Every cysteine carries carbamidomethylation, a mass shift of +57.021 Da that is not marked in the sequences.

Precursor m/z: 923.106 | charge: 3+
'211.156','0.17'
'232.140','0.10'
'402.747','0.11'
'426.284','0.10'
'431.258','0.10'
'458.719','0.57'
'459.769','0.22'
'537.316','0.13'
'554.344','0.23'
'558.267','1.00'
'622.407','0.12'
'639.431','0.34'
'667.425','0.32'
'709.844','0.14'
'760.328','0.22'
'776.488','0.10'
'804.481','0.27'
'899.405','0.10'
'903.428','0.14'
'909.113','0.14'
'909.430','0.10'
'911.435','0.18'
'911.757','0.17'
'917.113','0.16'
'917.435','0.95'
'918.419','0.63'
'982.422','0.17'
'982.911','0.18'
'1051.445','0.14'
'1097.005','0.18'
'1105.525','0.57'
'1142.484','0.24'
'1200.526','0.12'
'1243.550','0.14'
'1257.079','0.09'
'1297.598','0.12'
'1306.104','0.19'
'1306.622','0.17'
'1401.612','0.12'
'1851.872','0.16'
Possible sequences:
- RVLGQLHGGPSSCSATGADRSDYYGR - 90%
Modifications: only the fixed ones
Chemical formula: C114H179N39O40S
Monoisotopic mass: 2766.2892 Da
Matched intensity: 74%
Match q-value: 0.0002
From protein: Lysyl endopeptidase (Q7M135)
Protein's organism: Lysobacter enzymogenes
Peak labels: y4 558.267 | parent-NH3³⁺ 917.435 | y7²⁺ 458.719 | b22²⁺ 1105.525 | a6 639.431 | b6 667.425 | b7 804.481 | y10-NH3 1142.484 | b5 554.344 | y6 760.328 | b9²⁺ 459.769 | y25²⁺ 1306.104 | b22-NH3²⁺ 1097.005 | y19²⁺ 982.422 | b19 1851.872 | parent-H2O³⁺ 917.113 | y11-NH3 1243.550 | b5-NH3 537.316 | y13-NH3 1401.612 | y25-NH3²⁺ 1297.598 | b7²⁺ 402.747 | b4 426.284 | y7-NH3 899.405 | b8²⁺ 431.258 | a7 776.488 | y2 232.140

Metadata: Biological source: Homo sapiens. Recorded for this sample: material: cells (anti-HA immunoprecipitate); genotype: HA-iRhom2 wild type; treatment: GFP control; medium: DMEM high glucose with 10% FBS; extract: anti-HA pull-down, on-bead tryptic digest. Enzymatic digestion was performed using trypsin. Instrument: Q Exactive (fragmentation by HCD).